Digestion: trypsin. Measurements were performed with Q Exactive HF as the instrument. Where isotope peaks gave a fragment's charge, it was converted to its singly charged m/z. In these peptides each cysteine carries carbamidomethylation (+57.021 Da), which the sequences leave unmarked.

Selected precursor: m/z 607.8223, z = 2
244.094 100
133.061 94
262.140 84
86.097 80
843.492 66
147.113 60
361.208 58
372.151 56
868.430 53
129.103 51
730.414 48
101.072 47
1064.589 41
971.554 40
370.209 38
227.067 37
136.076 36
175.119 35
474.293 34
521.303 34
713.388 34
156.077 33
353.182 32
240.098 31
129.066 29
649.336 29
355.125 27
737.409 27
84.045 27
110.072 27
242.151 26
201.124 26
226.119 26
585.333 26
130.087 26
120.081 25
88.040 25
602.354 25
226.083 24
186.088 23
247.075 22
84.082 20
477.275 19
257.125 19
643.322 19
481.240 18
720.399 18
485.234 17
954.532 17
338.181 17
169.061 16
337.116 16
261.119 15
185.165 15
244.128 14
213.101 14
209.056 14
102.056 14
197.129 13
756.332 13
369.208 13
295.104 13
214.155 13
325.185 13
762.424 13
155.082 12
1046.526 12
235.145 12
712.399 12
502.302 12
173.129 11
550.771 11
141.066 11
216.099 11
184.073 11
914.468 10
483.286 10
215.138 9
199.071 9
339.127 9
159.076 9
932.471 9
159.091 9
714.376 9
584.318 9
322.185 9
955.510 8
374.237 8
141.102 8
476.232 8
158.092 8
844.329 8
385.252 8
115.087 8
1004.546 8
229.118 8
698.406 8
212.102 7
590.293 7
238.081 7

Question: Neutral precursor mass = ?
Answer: 1213.630 Da, which is the difference m/z − 1.00728 multiplied by 2.

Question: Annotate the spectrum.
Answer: y1 (147.113); y2 (262.140); y3 (361.208); y4 (474.293); y5 (602.354); y6 (730.414); y7 (843.492); y8 (971.554); b2 (244.094); b3 (372.151); b4 (485.234); y1-H2O (129.103); y1-NH3 (130.087); y2-H2O (244.128); y6-H2O (712.399); y6-NH3 (713.388); y8-NH3 (954.532); y8-H2O²⁺ (477.275); b2-H2O (226.083); b2-NH3 (227.067); b3-NH3 (355.125); a1 (88.040); a2 (216.099); int(QQL) (370.209); Imm-Q-NH3 (84.045); Imm-K-NH3 (84.082); Imm-L/I (86.097); Imm-Q (101.072)

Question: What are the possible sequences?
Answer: DQQLQQIVDK
Estimated confidence: high, 99%

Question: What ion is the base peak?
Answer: The annotation at m/z 244.094 is b2, which stands for the first 2 residues (DQ), charge 1+.

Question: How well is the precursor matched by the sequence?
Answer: The m/z should be 607.8224 in theory, so the error is -0.2 ppm.

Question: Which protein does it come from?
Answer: Calcineurin subunit B (SMACR_02674, A0A8S9A4H9), residues 162 to 171.

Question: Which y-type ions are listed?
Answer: y1, y2, y3, y4, y5, y6, y7 and y8.